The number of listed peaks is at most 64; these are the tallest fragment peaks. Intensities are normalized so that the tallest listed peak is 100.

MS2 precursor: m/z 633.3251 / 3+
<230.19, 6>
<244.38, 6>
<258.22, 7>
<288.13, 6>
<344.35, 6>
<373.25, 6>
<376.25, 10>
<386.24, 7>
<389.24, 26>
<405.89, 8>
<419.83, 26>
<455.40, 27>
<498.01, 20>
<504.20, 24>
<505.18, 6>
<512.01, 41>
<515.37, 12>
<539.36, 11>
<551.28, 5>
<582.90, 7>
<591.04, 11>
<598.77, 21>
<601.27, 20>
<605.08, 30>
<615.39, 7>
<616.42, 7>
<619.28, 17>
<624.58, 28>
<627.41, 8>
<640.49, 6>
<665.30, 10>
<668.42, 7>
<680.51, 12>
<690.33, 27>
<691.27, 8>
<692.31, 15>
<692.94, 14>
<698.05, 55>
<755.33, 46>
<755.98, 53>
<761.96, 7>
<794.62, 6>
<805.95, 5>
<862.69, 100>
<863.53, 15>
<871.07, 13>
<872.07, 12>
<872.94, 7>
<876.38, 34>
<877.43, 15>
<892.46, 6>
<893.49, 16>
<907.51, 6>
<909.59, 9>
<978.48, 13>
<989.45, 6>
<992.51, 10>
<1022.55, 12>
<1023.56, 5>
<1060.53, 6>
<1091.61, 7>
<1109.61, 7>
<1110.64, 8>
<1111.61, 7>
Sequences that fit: {"[TMT6plex]-REPPEAIWADDVDR": 0.99}
Theoretical neutral mass: 1896.9533 Da
Precursor error: +0.1 ppm
From protein: Pyruvate kinase PKLR (Pklr, P12928)
Protein positions: 518-531
Neutral mass: 1896.953 Da
Cleavage: one end was not made by the enzyme
Peak labels: {"b2^2": 258.22, "b1": 386.24, "y3": 389.24, "b5^2": 419.83, "b6^2": 455.40, "y4": 504.20, "y4+i": 505.18, "b7^2": 512.01, "b2": 515.37, "y5-18": 601.27, "b8^2": 605.08, "y5": 619.28, "b9^2": 640.49, "y6": 690.33, "y6+i": 691.27, "y12^2 or b4-17": 692.31, "b10^2": 698.05, "b11^2": 755.33, "b13^2": 862.69, "y7": 876.38, "y7+i": 877.43, "b6-17": 892.46, "b6": 909.59, "y8": 989.45, "b7": 1022.55, "b7+i": 1023.56, "y9": 1060.53}

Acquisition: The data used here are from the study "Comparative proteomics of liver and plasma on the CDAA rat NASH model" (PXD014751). The sample was prepared from Rattus norvegicus. Liver homogenised, or plasma depleted of six abundant proteins; SDS denaturation, TCEP/iodoacetamide, acetone precipitation, trypsin/LysC digest, TMT labelling, high-pH reversed-phase fractionation into 8 fractions; nanoLC C18 75 cm, Orbitrap Fusion Lumos SPS-MS3. Digested with trypsin. Spectra were recorded on Orbitrap Fusion Lumos using CID fragmentation. Fragments were measured at unit resolution, so match them within 0.5 m/z.